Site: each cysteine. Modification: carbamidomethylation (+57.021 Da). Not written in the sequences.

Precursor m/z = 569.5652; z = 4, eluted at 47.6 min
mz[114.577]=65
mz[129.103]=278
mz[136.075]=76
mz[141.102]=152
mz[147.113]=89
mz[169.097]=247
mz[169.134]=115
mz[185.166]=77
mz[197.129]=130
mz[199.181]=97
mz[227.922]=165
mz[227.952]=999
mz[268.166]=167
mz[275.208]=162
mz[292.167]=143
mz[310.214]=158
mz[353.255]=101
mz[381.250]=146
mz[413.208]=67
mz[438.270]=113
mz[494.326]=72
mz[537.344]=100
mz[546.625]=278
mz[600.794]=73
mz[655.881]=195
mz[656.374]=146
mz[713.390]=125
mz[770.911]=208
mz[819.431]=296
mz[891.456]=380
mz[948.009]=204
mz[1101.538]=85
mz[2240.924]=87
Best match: APVILGSPDDVREFLEVYKK (prob. 99%)
Mods: none
Monoisotopic mass: 2274.2260 Da
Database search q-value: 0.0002
Neutral mass: 2274.232 Da
Residues the ladder does not order: A1-P2, G6-S7, V11-E16
Identified fragments:
147.11  y1
275.21  y2
438.27  y3
537.34  y4
655.88  y10++
713.39  y11++
770.91  y12++
819.43  y13++
546.63  y13+++
891.46  y15++
948.01  y16++
169.10  b2
268.17  b3
381.25  b4
129.10  y1-H2O
141.10  a2
353.26  a4
169.13  internal PV-CO
197.13  internal PV
292.17  internal YK
310.21  internal PVI
136.08  imm(Y)

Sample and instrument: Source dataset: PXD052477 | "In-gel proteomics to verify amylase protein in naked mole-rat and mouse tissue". The study's record names Mus musculus and Heterocephalus glaber. The study asks how naked mole-rat hearts handle glycogen under anoxia and whether amylase protein is present in naked mole-rat and mouse organs. Heart, liver and brain homogenates from both species were separated by SDS-PAGE, and bands in the expected amylase size ranges were excised and analysed by proteomics to verify amylase. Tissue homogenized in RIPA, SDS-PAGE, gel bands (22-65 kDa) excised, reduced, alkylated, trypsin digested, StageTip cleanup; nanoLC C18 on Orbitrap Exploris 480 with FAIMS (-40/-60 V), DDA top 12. Conditions of this sample: extract: in-gel tryptic digest. Enzyme: trypsin. Instrument used: Orbitrap Exploris 480. Fragmentation used: HCD.